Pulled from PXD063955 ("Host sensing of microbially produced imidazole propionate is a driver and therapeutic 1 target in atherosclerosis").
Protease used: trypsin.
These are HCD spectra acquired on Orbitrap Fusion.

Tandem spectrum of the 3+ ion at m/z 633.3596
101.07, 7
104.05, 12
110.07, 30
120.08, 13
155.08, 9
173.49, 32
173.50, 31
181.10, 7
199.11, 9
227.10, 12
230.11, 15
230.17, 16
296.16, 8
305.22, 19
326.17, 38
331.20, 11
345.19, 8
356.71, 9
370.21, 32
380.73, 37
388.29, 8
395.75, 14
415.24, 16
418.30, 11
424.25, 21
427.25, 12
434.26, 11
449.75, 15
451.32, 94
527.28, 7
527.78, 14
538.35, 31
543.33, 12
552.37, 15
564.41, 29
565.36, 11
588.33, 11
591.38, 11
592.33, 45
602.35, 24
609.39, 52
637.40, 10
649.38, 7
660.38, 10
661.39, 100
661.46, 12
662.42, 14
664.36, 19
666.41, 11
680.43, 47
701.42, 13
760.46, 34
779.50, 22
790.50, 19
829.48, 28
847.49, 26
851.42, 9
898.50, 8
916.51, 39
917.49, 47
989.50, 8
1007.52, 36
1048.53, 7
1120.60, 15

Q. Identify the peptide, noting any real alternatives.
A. (tmtpro)-GETPLDMALQSK(tmtpro)
P(correct): 98%
Not ruled out: none found

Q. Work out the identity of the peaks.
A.
  451.32 y1
  917.49 b6
  592.33 b3
  326.17 internal PLD
  538.35 y2
  779.50 y4
  305.22 intact tag
  104.05 imm. M
  666.41 y3
  649.38 y3-NH3
  1048.53 b7
  101.07 imm. Q
Probable co-eluting peptide: (tmtpro)-LGGEVSC(cam)LVAGTK(tmtpro) [z=3] - y2 552.37, y3 609.39, b4 661.39, y4 680.43, b5 760.46, b6 847.49, b7 1007.52, b8 1120.60